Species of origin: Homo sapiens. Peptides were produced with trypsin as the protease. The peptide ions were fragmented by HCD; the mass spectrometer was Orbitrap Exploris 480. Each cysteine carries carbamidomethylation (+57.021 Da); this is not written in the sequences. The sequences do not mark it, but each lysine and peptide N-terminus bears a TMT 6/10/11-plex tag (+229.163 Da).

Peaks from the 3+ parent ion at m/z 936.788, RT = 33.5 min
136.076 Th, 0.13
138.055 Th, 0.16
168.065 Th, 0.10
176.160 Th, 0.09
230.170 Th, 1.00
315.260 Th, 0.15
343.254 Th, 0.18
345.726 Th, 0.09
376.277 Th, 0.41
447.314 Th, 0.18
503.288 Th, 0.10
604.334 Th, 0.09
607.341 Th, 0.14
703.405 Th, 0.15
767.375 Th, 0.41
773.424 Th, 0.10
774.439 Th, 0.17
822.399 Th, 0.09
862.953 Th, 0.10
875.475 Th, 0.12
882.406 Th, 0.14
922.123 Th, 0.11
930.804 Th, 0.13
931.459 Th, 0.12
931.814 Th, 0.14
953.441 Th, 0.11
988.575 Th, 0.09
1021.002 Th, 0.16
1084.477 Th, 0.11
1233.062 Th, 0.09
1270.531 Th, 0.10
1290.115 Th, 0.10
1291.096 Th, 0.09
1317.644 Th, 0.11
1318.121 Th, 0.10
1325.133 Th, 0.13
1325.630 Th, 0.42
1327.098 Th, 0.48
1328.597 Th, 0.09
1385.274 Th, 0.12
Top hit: LCTVATLRETYGEMADCCAK via the M+1 peak 0.85; alternatively LCTVATLR(cit)ETYGEMADCCAK 0.05
Molecular formula: C111[13C]8H197N29[15N]2O38S4
Matched intensity: 57%
Bonds covered: 14 of 19
Source protein: Albumin (ALB, P02768)
Protein positions: 98-117
Species: Homo sapiens
Residues whose order the peaks leave open: T6-L7, R8-Y11, G12-E13
Matched peaks (best match):
- 136.076: Imm-Y
- 230.170: cleaved tag
- 315.260: a(1)
- 343.254: b(1)
- 376.277: y(1)
- 447.314: y(2)
- 503.288: b(2)
- 604.334: b(3)
- 607.341: y(3)
- 703.405: b(4)
- 767.375: y(4)
- 774.439: b(5)
- 882.406: y(5)
- 953.441: y(6)
- 988.575: b(7)
- 1021.002: b(16)++
- 1084.477: y(7)
- 1233.062: y(19)++
- 1270.531: y(9)